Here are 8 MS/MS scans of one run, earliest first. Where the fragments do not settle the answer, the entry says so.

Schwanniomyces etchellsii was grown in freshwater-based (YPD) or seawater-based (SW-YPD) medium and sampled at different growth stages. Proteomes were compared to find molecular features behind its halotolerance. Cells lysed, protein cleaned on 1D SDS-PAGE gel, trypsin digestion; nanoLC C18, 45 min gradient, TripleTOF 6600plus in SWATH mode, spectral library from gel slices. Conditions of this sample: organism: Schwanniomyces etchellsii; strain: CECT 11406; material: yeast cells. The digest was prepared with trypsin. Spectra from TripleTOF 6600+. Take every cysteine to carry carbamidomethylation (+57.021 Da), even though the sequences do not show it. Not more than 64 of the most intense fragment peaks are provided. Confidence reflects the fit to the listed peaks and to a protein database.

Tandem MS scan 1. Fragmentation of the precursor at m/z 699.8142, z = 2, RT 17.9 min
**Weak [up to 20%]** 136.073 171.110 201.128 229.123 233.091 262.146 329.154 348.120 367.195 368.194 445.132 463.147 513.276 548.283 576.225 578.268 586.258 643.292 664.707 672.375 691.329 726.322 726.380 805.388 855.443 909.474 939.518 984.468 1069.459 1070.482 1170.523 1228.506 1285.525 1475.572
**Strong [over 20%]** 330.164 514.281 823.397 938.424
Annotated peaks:
y(2) 262.15
b(3) 330.16
int. DTM 348.12
int. DTMD 463.15
b(5) 576.23
y(7)-18 805.39
y(7) 823.40
y(8) 938.42
y(9) 1069.46
y(10) 1170.52
y(11) 1285.53
Sequences that fit: {"IDTMDPSTFESR": "very strong, 99%"}

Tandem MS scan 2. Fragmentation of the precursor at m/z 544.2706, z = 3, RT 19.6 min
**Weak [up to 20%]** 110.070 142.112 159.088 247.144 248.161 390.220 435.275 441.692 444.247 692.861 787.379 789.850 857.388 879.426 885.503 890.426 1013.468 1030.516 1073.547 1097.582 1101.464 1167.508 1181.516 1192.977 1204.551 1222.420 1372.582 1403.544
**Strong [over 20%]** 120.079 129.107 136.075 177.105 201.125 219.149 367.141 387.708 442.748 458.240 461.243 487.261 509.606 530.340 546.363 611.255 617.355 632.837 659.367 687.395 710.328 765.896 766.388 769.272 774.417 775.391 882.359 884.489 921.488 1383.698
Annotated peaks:
imm H 110.07
imm F 120.08
b(3) 367.14
y(6)(2+) 387.71
y(7)(2+) 461.24
y(4) 530.34
b(5) 611.26
y(10)(2+) 632.84
b(6) 710.33
y(6) 774.42
b(7) 857.39
y(7) 921.49
b(9) 1101.46
Sequences that fit: {"HNDPFVFDELNKR": "strong, 90%"}

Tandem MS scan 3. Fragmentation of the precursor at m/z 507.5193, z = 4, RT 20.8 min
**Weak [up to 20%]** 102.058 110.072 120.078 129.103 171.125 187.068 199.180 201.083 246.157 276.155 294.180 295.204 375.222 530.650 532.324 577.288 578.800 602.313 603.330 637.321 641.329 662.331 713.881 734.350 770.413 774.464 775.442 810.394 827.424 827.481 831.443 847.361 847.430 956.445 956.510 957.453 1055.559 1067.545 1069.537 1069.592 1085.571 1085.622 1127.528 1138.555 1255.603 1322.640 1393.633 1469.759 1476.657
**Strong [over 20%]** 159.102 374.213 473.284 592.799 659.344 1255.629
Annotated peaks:
imm H 110.07
imm F 120.08
y(2) 246.16
y(3) 374.21
y(4) 473.28
b(10)(2+) 592.80
y(6)-18 641.33
y(6) 659.34
b(15)(2+) 827.42
b(9) 1055.56
b(11) 1255.63
Sequences that fit: {"SVIKHEDFVEAIGEVQAR": "strong, 90%"}

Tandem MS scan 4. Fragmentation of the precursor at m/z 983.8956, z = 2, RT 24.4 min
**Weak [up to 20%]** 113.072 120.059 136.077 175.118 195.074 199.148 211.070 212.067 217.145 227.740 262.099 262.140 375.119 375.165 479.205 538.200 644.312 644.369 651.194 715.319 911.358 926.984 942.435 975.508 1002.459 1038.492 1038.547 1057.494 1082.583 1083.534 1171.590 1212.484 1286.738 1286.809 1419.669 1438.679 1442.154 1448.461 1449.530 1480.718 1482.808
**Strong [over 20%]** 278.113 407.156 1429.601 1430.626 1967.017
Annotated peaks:
imm Y 136.08
b(2) 278.11
b(3) 407.16
b(4) 538.20
y(9) 1057.49
y(12) 1429.60
Sequences that fit: {"YNEMPCDDYLFEGDAK": "strong, 90%"}

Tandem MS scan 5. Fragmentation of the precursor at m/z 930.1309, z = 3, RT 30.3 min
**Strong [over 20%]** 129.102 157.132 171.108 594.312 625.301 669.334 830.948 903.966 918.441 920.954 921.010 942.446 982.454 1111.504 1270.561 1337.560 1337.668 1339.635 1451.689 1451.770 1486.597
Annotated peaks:
y(1)-18 129.10
b(11)-17(2+) 625.30
b(12)(2+) 669.33
b(16)(2+) 903.97
b(8) 942.45
y(8) 982.45
y(9) 1111.50
b(12) 1337.67
Sequences that fit: {"ACRPTLNEPNLALNLEICDYVNAK": "weak, 60%", "something unlisted": "weak, 40%"}

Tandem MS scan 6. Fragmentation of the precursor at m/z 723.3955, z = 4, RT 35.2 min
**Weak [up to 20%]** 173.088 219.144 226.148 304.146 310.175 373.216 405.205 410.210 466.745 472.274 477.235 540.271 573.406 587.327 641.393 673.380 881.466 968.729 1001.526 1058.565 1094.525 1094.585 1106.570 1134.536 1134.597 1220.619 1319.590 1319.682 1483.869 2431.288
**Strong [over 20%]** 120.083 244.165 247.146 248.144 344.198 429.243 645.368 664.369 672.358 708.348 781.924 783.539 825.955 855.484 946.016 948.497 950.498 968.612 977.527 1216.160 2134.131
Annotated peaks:
imm F 120.08
y(2) 244.17
b(2) 247.15
b(6) 645.37
y(6) 672.36
y(13)(2+) 781.92
y(16)(2+) 946.02
y(8) 948.50
y(17)-17(2+) 1001.53
y(19)-17(2+) 1058.57
b(22)-18 2431.29
Sequences that fit: {"VFITPSIGGQLQSPIKFELYDDVVPK": "strong, 90%"}
Probably co-isolated: HSVISPESLNEALEFAGLEK [z=3] - y(6) 664.37, b(9) 950.50, y(9) 977.53, y(10) 1106.57, y(11) 1220.62

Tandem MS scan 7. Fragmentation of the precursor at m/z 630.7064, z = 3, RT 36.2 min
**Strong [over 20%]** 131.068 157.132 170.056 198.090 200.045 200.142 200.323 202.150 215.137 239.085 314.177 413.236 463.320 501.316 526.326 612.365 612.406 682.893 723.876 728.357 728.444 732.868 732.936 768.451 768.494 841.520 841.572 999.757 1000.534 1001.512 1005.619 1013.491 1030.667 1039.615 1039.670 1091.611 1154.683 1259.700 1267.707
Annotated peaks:
a(2) 157.13
b(3) 314.18
y(4) 501.32
b(5) 526.33
y(12)(2+) 682.89
y(6) 728.44
y(7) 841.52
y(9) 1039.62
b(12)-17 1259.70
Sequences that fit: {"ALELVPIDPTLNLVQVR": "strong, 90%"}

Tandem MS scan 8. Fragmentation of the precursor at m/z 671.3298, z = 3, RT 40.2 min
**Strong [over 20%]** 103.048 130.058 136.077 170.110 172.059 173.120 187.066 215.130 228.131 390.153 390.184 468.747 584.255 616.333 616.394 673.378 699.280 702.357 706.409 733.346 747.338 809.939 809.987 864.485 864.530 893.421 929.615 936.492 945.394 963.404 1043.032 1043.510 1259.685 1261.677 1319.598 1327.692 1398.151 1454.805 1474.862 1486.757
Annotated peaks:
imm Y 136.08
y(8)(2+) 468.75
b(5) 584.26
y(6) 706.41
y(8) 936.49
b(8)-18 945.39
b(8) 963.40
Sequences that fit: {"IEEDPYESLTEVEALFK": "strong, 90%"}